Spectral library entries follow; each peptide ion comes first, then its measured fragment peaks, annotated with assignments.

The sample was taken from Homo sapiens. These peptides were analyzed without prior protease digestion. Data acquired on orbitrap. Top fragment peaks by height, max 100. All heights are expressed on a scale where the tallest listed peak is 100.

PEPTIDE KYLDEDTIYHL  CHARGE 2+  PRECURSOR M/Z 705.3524
101.108	5	a1+
110.072	68	immonium H
129.103	66	?
136.076	19	immonium Y
156.077	3	?
197.165	4	?
208.860	2	?
208.873	1	?
209.475	2	?
213.160	2	?
223.156	1	?
247.144	8	?
249.160	3	int. YL-CO
251.151	4	y2-H2O+
269.161	55	y2+
273.135	3	int. YH-CO
274.155	4	b2-H2O+
275.140	3	b2-NH3+
277.155	1	int. YL
292.166	8	b2+
301.130	11	int. YH
387.239	4	b3-H2O+
405.250	5	b3+
414.214	2	y3-H2O+
432.224	22	y3+
520.277	7	b4+
545.310	2	y4+
556.225	4	?
574.235	3	?
583.256	11	?
584.260	58	?
630.295	1	?
636.250	1	?
646.358	5	y5+
649.315	3	b5+
687.322	2	?
696.842	6	p-NH3++
737.299	5	?
761.383	4	y6+
764.345	5	b6+
832.372	1	?
847.385	1	b7-H2O+
848.376	3	?
850.379	2	?
865.392	6	b7+
872.413	3	y7-H2O+
874.362	2	?
890.428	12	y7+
950.479	2	a8+
960.470	6	b8-H2O+
978.479	24	b8+
987.441	9	y8-H2O+
1005.454	30	y8+
1096.513	1	?
1100.524	4	y9-H2O+
1113.542	6	a9+
1118.539	54	y9+
1123.525	10	b9-H2O+
1137.462	2	?
1141.541	63	b9+
1150.504	2	?
1168.516	1	?
1250.610	5	a10+
1260.585	1	b10-H2O+
1263.594	2	y10-H2O+
1278.602	20	b10+
1281.599	43	y10+
1296.619	9	?
1409.695	100	p+
Assignment confidence: 0.99

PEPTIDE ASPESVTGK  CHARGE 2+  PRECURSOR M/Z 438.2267
69.034	2	?
70.066	28	immonium P
72.082	9	immonium V
74.061	2	immonium T
84.045	8	immonium E-H2O
84.082	12	immonium K-NH3
86.097	13	?
87.045	34	?
102.056	5	immonium E
104.054	2	?
110.072	2	?
115.087	5	?
120.081	2	?
122.082	1	?
122.295	1	?
126.547	1	?
128.071	2	?
129.103	16	y1-H2O+
130.087	3	y1-NH3+
136.076	8	?
140.119	2	?
143.082	5	?
147.113	5	y1+
156.812	1	?
157.134	2	?
159.077	9	b2+
173.129	3	?
188.074	8	?
199.109	2	?
199.133	1	?
203.103	3	?
204.134	1	y2+
207.641	2	?
208.956	9	?
209.085	8	?
221.113	2	?
227.104	2	?
230.114	8	?
234.096	2	?
238.123	1	?
253.105	19	?
257.125	2	?
261.157	13	?
265.119	2	?
283.165	13	?
305.183	2	y3+
314.135	2	int. SPE
315.558	3	?
316.055	4	?
317.115	2	?
324.065	3	?
333.567	2	?
341.219	3	?
350.070	3	?
350.650	2	?
367.581	8	?
368.081	9	?
384.185	16	?
401.596	10	?
402.095	13	?
402.172	3	?
402.196	40	?
412.180	3	?
417.653	2	?
417.847	2	?
420.205	9	?
420.237	2	?
428.731	4	?
491.284	9	y5+
491.900	2	?
526.793	2	?
532.310	3	?
620.326	9	y6+
648.117	32	?
698.135	13	?
716.140	31	?
717.379	100	y7+
784.168	27	?
821.191	15	?
851.566	3	?
880.745	3	?
Assignment confidence: 0.99

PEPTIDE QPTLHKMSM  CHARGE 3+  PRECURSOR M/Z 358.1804
84.045	6	immonium Q-NH3
84.081	7	immonium K-NH3
86.097	79	immonium L/I
87.056	2	?
88.076	2	?
101.072	2	a1+
104.053	12	immonium M
110.072	8	immonium H
118.087	2	?
120.081	3	?
127.087	2	?
129.102	16	?
132.102	4	?
133.032	3	?
136.076	6	?
141.102	6	?
147.113	3	?
150.058	8	y1+
155.082	3	?
157.134	8	?
169.097	7	?
171.113	2	?
173.129	6	?
181.097	6	?
183.150	2	?
185.129	2	?
187.144	6	?
208.109	2	b2-H2O+
208.845	1	?
208.857	1	?
209.093	3	b2-NH3+
219.080	2	y2-H2O+
237.090	3	y2+
246.182	2	?
309.157	2	b3-H2O+
314.838	1	?
330.838	1	?
338.694	1	?
349.184	2	?
352.513	2	?
406.744	2	?
422.241	3	b4-H2O+
423.273	2	?
424.212	2	y7++
480.296	4	int. TLHK
493.800	2	?
496.229	2	y4+
531.310	5	?
611.334	1	?
612.832	3	?
633.287	9	y5+
645.443	4	?
660.382	2	?
676.378	7	?
687.393	7	b6-H2O+
688.381	1	b6-NH3+
713.412	4	?
746.371	4	y6+
757.425	5	?
773.435	9	?
784.487	1	?
792.510	16	?
812.482	1	?
818.436	6	b7-H2O+
830.439	9	?
847.516	19	?
863.546	30	?
871.462	2	?
923.473	2	b8+
940.574	2	?
942.591	7	?
943.582	1	?
944.471	6	y8+
958.582	21	?
960.506	16	?
960.598	100	?
988.504	13	?
1054.520	6	?
Assignment confidence: 0.99

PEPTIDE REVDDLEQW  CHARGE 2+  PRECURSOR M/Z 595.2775
84.045	15	immonium E-H2O
84.082	3	?
86.097	28	immonium L/I
93.013	2	?
93.521	2	?
101.072	11	immonium Q
102.055	16	immonium E
104.053	4	?
110.072	2	?
120.081	8	?
129.066	2	?
136.076	8	?
140.957	2	?
149.852	2	?
155.573	2	?
159.092	16	immonium W
166.087	3	?
182.082	3	?
188.071	58	?
197.129	2	?
203.122	2	?
205.098	33	y1+
209.240	9	?
223.109	3	?
240.098	4	?
242.150	17	?
243.947	2	?
259.124	3	?
270.124	4	?
315.146	24	y2-H2O+
316.129	23	y2-NH3+
333.156	4	y2+
354.148	5	?
375.691	2	?
385.058	2	?
475.140	2	?
500.248	15	b4+
538.796	3	?
572.761	3	?
586.833	3	?
587.302	3	?
597.266	4	b5-H2O+
615.274	72	b5+
618.162	3	?
728.358	65	b6+
766.274	3	?
782.366	3	?
829.406	23	a7+
857.402	100	b7+
874.429	3	?
957.463	18	a8+
985.461	74	b8+
Assignment confidence: 0.99

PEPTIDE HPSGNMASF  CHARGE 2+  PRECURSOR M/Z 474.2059
70.066	57	immonium P
72.081	13	?
74.061	4	?
84.045	4	?
84.081	8	?
86.097	26	?
87.045	4	?
87.056	3	immonium N
100.113	3	?
101.071	3	?
104.053	29	immonium M
110.072	19	immonium H
118.123	5	?
120.081	41	immonium F
129.102	15	?
130.087	5	?
136.076	5	?
141.102	3	?
142.086	3	?
142.648	2	?
143.118	3	?
145.097	11	?
147.113	3	?
150.058	2	?
157.097	4	?
159.076	3	int. AS
159.092	4	?
159.113	19	?
166.086	82	y1+
171.113	2	?
173.092	18	?
173.129	21	?
175.107	5	?
175.119	9	?
180.087	2	?
187.107	3	?
188.071	4	?
189.087	8	?
201.087	5	?
205.097	4	?
207.113	5	?
208.960	16	?
217.082	3	?
225.595	3	?
227.086	3	?
235.107	6	y2-H2O+
235.119	39	b2+
241.836	2	?
253.118	51	y2+
261.164	26	?
267.752	2	?
287.081	3	?
295.921	3	?
306.145	5	y3-H2O+
315.178	24	?
327.101	3	?
334.887	3	?
391.666	3	b8++
399.905	3	?
400.215	15	?
403.893	3	?
408.240	3	?
430.182	3	?
432.256	4	?
451.183	3	?
453.563	3	?
454.166	3	?
463.997	4	?
465.211	5	?
466.242	3	?
468.245	3	?
469.446	3	?
471.001	4	?
472.571	4	?
479.268	3	?
487.355	3	?
491.238	3	?
493.216	31	b5+
502.607	3	?
538.277	3	?
539.331	13	?
580.974	3	?
602.366	4	?
606.244	13	b6-H2O+
621.331	2	?
624.256	39	b6+
667.298	6	a7+
677.282	9	b7-H2O+
695.292	20	b7+
764.314	5	b8-H2O+
765.307	4	?
782.326	6	b8+
911.379	8	?
913.475	3	?
949.000	100	?
1240.661	13	?
Assignment confidence: 0.99